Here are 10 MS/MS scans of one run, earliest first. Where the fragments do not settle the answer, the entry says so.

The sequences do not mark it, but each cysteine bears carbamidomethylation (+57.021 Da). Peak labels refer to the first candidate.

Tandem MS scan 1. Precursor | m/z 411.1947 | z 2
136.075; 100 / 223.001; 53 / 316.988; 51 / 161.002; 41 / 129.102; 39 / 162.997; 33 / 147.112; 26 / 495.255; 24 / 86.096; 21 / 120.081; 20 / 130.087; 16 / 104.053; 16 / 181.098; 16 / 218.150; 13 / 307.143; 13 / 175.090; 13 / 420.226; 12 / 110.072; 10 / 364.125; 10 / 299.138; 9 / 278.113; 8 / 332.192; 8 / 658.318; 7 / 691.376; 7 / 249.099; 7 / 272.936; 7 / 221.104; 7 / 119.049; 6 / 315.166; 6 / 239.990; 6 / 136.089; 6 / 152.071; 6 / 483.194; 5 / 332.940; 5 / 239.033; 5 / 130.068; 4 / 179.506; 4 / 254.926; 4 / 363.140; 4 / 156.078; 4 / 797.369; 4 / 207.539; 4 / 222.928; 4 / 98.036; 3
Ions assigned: none made
Peptide call: unknown

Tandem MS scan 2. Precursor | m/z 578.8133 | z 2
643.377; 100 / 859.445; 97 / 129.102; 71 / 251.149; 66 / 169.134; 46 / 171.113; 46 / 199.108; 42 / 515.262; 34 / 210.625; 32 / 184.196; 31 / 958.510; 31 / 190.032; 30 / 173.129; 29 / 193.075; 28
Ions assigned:
643.38	y7
859.45	y9
129.10	y1-H2O
171.11	a2
199.11	b2
958.51	y10
Peptide call: TPVTDPATGAVK
Certainty: good, 90%
Next best: none

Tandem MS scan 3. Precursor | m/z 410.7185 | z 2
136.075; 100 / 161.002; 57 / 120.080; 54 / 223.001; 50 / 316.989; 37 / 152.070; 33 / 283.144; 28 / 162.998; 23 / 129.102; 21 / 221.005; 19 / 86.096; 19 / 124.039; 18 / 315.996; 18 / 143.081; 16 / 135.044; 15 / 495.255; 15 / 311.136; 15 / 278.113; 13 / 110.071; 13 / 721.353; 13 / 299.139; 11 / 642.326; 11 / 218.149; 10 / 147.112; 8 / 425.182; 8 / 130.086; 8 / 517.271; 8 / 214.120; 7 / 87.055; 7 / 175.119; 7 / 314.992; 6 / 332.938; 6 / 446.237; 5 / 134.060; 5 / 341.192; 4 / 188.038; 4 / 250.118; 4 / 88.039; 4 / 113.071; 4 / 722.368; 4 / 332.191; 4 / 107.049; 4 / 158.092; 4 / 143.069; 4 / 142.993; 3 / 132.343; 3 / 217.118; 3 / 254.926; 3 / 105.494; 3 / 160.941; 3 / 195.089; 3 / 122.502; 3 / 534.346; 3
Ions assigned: none made
Peptide call: not identified

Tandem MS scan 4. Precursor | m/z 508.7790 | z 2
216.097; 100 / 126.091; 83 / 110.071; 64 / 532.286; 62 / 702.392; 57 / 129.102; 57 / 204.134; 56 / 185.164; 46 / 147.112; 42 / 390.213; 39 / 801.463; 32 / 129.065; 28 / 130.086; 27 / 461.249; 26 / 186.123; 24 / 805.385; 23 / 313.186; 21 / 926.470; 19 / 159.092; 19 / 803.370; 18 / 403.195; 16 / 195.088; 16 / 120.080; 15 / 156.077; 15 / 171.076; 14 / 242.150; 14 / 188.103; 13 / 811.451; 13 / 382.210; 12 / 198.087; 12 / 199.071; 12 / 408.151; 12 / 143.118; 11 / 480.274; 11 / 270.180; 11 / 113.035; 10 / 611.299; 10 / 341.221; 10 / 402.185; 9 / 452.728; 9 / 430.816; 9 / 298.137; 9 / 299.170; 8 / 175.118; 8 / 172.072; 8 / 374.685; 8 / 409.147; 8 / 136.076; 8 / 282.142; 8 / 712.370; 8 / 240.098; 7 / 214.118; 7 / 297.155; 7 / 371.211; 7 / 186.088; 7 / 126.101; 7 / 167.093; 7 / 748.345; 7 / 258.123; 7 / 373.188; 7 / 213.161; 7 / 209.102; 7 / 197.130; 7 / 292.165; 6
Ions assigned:
216.10	b2
126.09	Imm-K(ac)-NH3
532.29	y5
702.39	y6
129.10	y1-H2O
204.13	y2
147.11	y1
390.21	y3
801.46	y7
130.09	y1-NH3
461.25	y4
186.12	y2-H2O
313.19	internal K[Acetyl]AA
159.09	Imm-W
242.15	internal K[Acetyl]A
188.10	a2
198.09	b2-H2O
199.07	b2-NH3
143.12	Imm-K(ac)
270.18	internal VK[Acetyl]
341.22	internal VK[Acetyl]A
298.14	b3-NH3
214.12	internal NV
297.16	b3-H2O
258.12	internal AW
373.19	y3-NH3
Peptide call: TNVK[Acetyl]AAWGK
Certainty: firm, 99%
Next best: none

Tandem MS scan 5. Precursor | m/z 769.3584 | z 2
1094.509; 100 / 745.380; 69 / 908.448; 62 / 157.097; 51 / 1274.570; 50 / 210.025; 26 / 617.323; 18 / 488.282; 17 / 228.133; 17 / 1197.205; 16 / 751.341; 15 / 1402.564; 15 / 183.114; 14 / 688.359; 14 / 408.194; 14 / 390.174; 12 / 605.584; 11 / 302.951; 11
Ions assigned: none made
Peptide call: not identified

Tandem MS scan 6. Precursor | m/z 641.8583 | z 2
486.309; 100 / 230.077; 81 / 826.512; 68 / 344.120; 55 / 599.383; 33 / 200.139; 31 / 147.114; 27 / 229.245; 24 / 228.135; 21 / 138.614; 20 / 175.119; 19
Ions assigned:
486.31	y4
230.08	b2
826.51	y7
344.12	b3
599.38	y5
200.14	internal NI-CO
147.11	y1
228.14	internal NI
Peptide call: NDNIINIPNKK
Certainty: firm, 99%
Next best: none

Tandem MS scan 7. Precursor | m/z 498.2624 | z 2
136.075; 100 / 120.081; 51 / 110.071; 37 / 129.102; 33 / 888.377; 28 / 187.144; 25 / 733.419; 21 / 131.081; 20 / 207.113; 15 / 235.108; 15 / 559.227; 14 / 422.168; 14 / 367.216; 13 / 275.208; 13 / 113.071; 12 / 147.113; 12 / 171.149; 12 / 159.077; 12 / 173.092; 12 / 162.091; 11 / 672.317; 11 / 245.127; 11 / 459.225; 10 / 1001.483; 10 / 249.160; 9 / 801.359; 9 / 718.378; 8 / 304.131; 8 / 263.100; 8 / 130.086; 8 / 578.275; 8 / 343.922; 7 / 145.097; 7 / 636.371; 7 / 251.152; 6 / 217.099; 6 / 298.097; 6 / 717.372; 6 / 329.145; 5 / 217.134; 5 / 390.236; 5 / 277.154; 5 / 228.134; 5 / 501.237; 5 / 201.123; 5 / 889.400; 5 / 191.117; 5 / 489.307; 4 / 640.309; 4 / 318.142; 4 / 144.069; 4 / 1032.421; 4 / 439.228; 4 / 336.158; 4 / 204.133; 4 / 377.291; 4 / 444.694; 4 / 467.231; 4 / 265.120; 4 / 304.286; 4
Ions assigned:
120.08	Imm-F
129.10	y1-H2O
733.42	y6
235.11	a2
367.22	y6++
275.21	y2
147.11	y1
459.23	internal DPFV
263.10	b2
130.09	y1-NH3
636.37	y5
390.24	y3
489.31	y4
Peptide call: FDPFVDKK
Certainty: firm, 99%
Next best: none

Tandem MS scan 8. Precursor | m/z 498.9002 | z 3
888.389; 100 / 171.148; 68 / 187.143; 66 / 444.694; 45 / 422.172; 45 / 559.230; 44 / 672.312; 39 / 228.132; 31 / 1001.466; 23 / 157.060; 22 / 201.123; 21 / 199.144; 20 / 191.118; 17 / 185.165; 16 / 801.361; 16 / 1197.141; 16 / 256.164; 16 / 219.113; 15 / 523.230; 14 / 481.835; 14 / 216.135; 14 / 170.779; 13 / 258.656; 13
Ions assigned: none made
Peptide call: none found
A peptide near this m/z would explain some peaks: GTFADLSELHCDK/3 at m/z 498.23, with y3 422.17, y4 559.23, y5 672.31, y6 801.36, y7 888.39, y8 1001.47

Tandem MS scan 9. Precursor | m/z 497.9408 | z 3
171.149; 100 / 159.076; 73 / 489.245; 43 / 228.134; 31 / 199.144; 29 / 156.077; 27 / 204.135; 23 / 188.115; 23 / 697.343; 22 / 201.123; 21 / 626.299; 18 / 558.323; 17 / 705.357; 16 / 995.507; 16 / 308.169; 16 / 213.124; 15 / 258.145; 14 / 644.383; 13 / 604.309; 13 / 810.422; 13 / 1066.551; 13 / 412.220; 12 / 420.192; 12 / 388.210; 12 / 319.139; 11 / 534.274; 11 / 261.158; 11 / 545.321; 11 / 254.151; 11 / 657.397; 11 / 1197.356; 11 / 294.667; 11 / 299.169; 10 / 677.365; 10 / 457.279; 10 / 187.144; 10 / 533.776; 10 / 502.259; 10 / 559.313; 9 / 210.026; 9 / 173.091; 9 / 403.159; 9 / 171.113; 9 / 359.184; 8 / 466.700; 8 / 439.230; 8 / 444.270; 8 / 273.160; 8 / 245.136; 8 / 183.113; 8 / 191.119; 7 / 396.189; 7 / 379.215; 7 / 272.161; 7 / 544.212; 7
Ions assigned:
171.15	a2
489.25	y3
228.13	internal VAG
199.14	b2
156.08	y1
697.34	y5
626.30	y4
995.51	y8
810.42	y6
1066.55	y9
319.14	y2
534.27	y9++ iso1
533.78	y9++
Peptide call: VVAGVANALAHK[Acetyl]YH
Certainty: firm, 99%
Next best: none

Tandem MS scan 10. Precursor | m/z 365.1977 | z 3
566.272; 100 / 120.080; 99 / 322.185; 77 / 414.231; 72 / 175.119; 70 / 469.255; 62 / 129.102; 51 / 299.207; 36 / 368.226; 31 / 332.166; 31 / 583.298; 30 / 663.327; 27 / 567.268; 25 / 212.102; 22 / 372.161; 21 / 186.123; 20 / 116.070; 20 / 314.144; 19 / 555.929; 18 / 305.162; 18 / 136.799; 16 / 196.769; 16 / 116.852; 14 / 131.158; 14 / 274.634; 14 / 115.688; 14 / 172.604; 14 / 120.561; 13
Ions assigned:
566.27	y4-NH3
120.08	Imm-F
322.19	y2
414.23	b4
175.12	y1
469.26	y3
299.21	b3
332.17	y5-NH3++
583.30	y4
663.33	y5-NH3
212.10	internal PN
186.12	b2
305.16	y2-NH3
Peptide call: KGLDPNFFR
Certainty: firm, 99%
Next best: none

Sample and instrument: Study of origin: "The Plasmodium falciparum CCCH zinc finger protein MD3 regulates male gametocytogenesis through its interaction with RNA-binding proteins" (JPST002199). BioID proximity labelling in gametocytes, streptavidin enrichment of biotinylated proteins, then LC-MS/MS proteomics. Sample conditions: organism: Plasmodium falciparum. Cleaved with trypsin. Precursor fragmentation: HCD.